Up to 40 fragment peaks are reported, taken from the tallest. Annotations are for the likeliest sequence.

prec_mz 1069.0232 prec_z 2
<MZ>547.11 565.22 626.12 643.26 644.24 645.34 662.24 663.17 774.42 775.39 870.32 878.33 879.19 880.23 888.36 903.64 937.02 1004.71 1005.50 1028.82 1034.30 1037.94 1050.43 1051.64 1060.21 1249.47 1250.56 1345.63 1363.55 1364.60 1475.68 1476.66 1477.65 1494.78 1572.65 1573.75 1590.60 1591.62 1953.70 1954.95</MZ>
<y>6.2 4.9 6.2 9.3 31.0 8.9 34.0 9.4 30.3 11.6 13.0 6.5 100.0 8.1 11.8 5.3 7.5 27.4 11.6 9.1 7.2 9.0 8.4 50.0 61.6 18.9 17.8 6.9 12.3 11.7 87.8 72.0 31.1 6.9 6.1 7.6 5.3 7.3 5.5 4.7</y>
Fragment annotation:
643.26: y(5)
774.42: y(6) +M
1050.43: y(8) +FE
1249.47: y(10) +AQ
1475.68: y(12) +PE
1590.60: y(13) +D
879.19: y(14)++ +R(+10)
1004.71: y(16)++ +K(+8)D
547.11: b(4)
662.24: b(5) +D
888.36: b(7) +PE
1363.55: b(11)
1494.78: b(12) +M
1591.62: b(13) +P
1572.65: y(13)-H2O
644.24: b(5)-H2O
870.32: b(7)-H2O
1345.63: b(11)-H2O
1060.21: parent-H2O++
645.34: b(5)-H2O isotope
663.17: b(5) isotope
775.39: y(6) isotope
1250.56: y(10) isotope
1364.60: b(11) isotope
1476.66: y(12) isotope
What it could be:
#1 EK(+8)DR(+10)DPEAQFEMPYVVR(+10) (99%)
Formula: C74[13C]18H141N15[15N]10O30S
Mass error: +0.7 ppm
Intensity explained: 78%
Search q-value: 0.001
Taxon: Homo sapiens
Measured neutral mass: 2136.032 Da
Order not shown by the fragments: K2-D3, P6-E7, A8-Q9, F10-E11, Y14-R17

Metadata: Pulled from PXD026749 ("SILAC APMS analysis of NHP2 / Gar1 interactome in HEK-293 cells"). Sampled organism(s): Homo sapiens. Recorded for this sample: strain: HEK293 Flp-In T-REx; material: GFP-Trap immunoprecipitate from whole-cell extract; treatment: doxycycline induction of GFP-tagged bait; time: 3 h induction; extract: SDS-PAGE gel slices, in-gel trypsin digest; mixed silac conditions: parental control cells (light), GFP-NHP2 (medium), GFP-GAR1 (heavy). The digestion used trypsin. Acquisition was done on LTQ Orbitrap Elite. The fragment scans are low resolution (about ±0.5 m/z).